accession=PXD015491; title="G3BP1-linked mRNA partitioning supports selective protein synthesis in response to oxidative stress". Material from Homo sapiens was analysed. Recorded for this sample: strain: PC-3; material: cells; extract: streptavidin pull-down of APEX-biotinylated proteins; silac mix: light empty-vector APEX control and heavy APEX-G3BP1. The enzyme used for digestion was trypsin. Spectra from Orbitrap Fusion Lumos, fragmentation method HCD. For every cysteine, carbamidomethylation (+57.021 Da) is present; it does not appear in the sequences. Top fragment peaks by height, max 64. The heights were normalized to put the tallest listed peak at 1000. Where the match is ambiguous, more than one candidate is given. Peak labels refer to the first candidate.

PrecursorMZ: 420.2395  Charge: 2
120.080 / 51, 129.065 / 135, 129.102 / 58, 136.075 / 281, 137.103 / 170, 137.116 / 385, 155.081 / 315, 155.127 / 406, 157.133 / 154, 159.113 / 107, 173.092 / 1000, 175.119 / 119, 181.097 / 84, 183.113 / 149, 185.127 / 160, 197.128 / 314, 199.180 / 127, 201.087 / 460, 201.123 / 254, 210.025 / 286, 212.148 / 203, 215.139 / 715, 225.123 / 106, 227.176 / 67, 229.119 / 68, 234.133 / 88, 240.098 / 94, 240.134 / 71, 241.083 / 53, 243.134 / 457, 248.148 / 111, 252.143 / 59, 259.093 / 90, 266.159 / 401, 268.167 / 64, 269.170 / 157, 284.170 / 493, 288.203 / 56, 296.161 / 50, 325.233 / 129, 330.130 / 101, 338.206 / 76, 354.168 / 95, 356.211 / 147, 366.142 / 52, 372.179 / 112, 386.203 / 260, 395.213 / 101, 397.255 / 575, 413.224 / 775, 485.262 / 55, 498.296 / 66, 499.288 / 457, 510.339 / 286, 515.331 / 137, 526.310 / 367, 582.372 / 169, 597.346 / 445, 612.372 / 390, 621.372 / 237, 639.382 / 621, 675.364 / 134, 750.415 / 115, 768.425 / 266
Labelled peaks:
m/z 137.116: y1-18
m/z 155.127: y1
m/z 215.139: a2
m/z 225.123: b2-18
m/z 243.134: b2
m/z 252.143: y2-17
m/z 269.170: y2
m/z 296.161: b3-18
m/z 395.213: y4-18
m/z 413.224: y4
m/z 526.310: y5
m/z 597.346: y6
Possible sequences:
1) ELALGSNK(+8.01) (99%)
Modified residues: a heavy SILAC label on K8
Formula: C29[13C]6H62N8[15N]2O13
Calculated monoisotopic mass: 838.4640 Da
Precursor error: +0.6 ppm
Share of listed intensity explained: 28%
Cleavages seen: 5 of 7
Source protein: Ribonuclease inhibitor (RNH1, P13489)
Residues: 231-238
Protein's organism: Homo sapiens